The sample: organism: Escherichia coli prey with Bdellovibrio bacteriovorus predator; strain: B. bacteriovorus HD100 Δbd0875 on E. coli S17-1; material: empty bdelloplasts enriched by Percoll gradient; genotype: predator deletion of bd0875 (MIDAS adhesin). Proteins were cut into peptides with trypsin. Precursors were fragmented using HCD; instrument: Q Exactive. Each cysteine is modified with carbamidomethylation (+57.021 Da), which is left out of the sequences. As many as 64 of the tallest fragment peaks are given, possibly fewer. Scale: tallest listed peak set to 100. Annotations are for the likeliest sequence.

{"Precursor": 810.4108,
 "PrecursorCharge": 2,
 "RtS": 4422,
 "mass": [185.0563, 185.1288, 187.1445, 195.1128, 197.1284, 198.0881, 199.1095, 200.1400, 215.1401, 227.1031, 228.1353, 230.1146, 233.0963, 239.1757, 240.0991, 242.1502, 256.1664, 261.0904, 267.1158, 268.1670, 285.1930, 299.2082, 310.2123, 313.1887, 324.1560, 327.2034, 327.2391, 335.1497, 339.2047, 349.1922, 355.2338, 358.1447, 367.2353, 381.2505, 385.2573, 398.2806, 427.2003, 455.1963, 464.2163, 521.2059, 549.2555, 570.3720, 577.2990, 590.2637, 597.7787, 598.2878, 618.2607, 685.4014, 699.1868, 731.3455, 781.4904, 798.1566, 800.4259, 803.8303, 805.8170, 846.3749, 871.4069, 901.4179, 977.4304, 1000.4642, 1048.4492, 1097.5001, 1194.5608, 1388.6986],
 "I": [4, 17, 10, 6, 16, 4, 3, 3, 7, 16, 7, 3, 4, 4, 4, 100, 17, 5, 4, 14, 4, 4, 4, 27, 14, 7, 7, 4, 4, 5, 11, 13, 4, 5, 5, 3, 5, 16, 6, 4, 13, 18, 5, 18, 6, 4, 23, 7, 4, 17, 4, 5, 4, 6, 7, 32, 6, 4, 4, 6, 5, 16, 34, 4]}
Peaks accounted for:
m/z 349.1922: y3+ +MAK
m/z 464.2163: y4+ +D
m/z 577.2990: y5+ +I
m/z 871.4069: y7+ +MY
m/z 1000.4642: y8+ +E
m/z 1097.5001: y9+ +P
m/z 549.2555: y9++
m/z 1194.5608: y10+ +P
m/z 597.7787: y10++
m/z 242.1502: b3+ +AVA
m/z 355.2338: b4+ +I
m/z 200.1400: y2-H2O+
m/z 427.2003: y7-H2O++
m/z 327.2391: a4+
m/z 256.1664: internal-AIA
m/z 324.1560: internal-PPE
m/z 358.1447: internal-PEM
m/z 455.1963: internal-PPEM
m/z 521.2059: internal-PEMY
m/z 618.2607: internal-PPEMY
m/z 731.3455: internal-PPEMYI
Best hit: AVAIAPPEMYIDMAK - 0.99
Modifications: none
Molecular formula: C73H118N16O21S2
Calculated monoisotopic mass: 1618.8099 Da
Error: -1.8 ppm
Backbone bonds with an ion: 9 of 14
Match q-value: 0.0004
Specificity: one end was not made by the enzyme
Stretches of unproven order: A1-A3, M9-Y10, M13-K15